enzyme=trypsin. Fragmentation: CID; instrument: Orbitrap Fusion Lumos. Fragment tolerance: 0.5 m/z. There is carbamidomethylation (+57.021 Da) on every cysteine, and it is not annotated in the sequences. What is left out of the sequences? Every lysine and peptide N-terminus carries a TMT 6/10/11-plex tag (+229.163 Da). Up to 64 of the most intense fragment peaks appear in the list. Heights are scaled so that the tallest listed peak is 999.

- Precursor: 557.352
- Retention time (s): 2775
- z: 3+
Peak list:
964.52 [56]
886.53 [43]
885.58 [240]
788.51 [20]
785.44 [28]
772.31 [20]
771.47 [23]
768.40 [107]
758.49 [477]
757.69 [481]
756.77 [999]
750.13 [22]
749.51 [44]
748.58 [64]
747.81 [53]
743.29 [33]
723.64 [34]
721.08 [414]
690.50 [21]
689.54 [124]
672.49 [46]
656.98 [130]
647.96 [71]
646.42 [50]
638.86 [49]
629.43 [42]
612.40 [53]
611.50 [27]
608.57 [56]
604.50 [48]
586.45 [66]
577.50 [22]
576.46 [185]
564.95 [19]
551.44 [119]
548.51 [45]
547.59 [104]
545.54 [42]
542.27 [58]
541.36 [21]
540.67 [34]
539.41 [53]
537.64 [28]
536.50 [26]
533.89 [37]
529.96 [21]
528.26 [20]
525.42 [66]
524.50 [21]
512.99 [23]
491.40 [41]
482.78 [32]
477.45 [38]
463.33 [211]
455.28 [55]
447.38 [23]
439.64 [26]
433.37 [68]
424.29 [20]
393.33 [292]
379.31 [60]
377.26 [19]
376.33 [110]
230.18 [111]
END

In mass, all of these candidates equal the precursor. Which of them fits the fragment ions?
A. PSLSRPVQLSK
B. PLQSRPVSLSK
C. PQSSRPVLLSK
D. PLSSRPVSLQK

C fits best.

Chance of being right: 0.99
Fragment assignments:
y(1)+ 376.33
y(1)+ 13C 377.26
b(5)++ 393.33
b(2)+ 455.28
y(2)+ 463.33
b(7)++ 491.40
b(3)+ 542.27
prec-H2O+++ 551.44
y(3)+ 576.46
y(3)+ 13C 577.50
b(9)++ 604.50
y(9)++ 608.57
b(4)+ 629.43
b(10)++ 647.96
y(4)+ 689.54
y(4)+ 13C 690.50
b(5)-NH3+ 768.40
b(5)+ 785.44
y(5)+ 788.51
y(6)+ 885.58
y(6)+ 13C 886.53